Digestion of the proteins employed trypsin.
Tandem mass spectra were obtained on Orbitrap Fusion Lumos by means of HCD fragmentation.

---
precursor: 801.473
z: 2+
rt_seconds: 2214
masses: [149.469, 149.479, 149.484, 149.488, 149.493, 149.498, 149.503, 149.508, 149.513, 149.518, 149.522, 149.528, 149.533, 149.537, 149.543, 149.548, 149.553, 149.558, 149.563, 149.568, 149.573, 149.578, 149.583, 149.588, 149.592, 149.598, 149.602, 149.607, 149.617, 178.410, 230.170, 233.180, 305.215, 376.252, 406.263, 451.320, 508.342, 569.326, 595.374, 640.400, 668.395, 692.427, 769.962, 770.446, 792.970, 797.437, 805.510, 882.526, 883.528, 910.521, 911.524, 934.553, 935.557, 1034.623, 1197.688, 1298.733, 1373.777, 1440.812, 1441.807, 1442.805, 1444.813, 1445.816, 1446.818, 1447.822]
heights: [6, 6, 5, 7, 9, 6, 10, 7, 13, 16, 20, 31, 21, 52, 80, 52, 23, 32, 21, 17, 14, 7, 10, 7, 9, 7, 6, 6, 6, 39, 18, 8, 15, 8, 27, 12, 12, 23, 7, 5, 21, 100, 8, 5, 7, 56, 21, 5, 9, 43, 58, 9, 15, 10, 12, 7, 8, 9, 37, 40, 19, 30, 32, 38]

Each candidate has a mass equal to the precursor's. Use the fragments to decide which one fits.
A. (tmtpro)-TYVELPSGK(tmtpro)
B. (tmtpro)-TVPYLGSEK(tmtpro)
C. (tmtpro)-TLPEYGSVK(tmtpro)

It's A: (tmtpro)-TYVELPSGK(tmtpro). Matched b and y fragment ions: 11 for A, 3 for B and 2 for C.

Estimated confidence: almost certain, 99%
Ion assignments: cleaved tag (305.22), b1 (406.26), y1 (451.32), y2 (508.34), b2 (569.33), y3 (595.37), a3 (640.40), b3 (668.40), y4 (692.43), b4 (797.44), y5 (805.51), a5 (882.53), b5 (910.52), y6 (934.55)